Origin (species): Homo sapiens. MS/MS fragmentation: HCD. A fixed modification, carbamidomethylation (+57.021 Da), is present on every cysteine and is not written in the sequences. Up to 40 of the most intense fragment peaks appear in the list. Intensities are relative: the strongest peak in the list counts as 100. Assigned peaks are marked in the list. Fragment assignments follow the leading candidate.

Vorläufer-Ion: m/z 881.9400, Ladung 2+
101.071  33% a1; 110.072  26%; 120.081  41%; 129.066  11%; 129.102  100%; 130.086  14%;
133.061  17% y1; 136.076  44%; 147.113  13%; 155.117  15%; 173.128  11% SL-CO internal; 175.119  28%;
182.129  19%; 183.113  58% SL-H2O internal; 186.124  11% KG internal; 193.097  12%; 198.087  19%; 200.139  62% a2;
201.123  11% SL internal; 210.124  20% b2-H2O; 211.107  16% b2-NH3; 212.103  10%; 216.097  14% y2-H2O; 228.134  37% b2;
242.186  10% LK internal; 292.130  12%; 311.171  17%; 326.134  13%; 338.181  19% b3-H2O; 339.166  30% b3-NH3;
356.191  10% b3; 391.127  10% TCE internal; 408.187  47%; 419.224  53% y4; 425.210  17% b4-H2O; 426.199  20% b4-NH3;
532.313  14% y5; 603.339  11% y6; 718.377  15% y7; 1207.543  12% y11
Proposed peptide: QVQSLTCEVDALKGTN
P(correct): 99%
PTMs: only the fixed ones
Precursor error: +5.0 ppm
Matched intensity: 54%
Cleavages seen: 8 of 15
Protein's organism: Homo sapiens